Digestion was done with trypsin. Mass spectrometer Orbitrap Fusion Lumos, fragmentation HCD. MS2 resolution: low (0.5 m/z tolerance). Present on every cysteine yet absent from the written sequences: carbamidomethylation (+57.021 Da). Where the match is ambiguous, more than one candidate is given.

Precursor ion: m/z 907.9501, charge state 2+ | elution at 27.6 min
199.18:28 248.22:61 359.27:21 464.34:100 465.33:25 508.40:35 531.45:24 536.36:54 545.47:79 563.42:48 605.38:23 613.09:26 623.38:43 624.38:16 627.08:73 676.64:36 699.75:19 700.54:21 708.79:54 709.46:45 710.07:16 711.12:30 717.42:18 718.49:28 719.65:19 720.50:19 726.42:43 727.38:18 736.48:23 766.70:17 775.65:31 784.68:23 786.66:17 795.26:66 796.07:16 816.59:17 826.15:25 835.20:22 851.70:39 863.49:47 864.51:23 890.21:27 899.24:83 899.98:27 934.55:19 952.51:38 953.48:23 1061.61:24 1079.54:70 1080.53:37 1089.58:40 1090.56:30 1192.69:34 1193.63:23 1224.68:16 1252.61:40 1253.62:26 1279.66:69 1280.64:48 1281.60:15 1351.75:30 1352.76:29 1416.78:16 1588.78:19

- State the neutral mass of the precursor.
  Mass (neutral) 1813.886 Da, computed as (m/z − 1.00728) × 2.

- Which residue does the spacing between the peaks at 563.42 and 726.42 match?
  A residue mass of 163.06, that of tyrosine (Y), matches the observed gap of 163.00.

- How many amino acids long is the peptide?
  16 residues.

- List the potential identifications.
  LLGDHSISEHYVSETK (99%)

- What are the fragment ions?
  - a2, 199.18
- y2, 248.22
- y3-H2O, 359.27
- y4, 464.34
- y4 isotope, 465.33
- y9-H2O++, 531.45
- b5, 536.36
- b10++, 545.47
- y5, 563.42
- b6-H2O, 605.38
- b6, 623.38
- b6 isotope, 624.38
- b11++, 627.08
- b12++, 676.64
- y12++, 708.79
- b7-H2O, 718.49
- y6, 726.42
- y6 isotope, 727.38
- b7, 736.48
- y13++, 766.70
- y14++, 795.26
- b15++, 835.20
- y15++, 851.70
- y7, 863.49
- y7 isotope, 864.51
- precursor-H2O++, 899.24
- b9-H2O, 934.55
- b9, 952.51
- b9 isotope, 953.48
- a10 or y9-H2O, 1061.61
- y9, 1079.54
- y9 isotope, 1080.53
- b10, 1089.58
- b10 isotope, 1090.56
- y10, 1192.69
- y10 isotope, 1193.63
- a11, 1224.68
- b11, 1252.61
- b11 isotope, 1253.62
- y11, 1279.66
- y11 isotope, 1280.64
- b12, 1351.75
- b12 isotope, 1352.76
- y12, 1416.78
- y14, 1588.78

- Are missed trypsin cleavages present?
  No missed sites.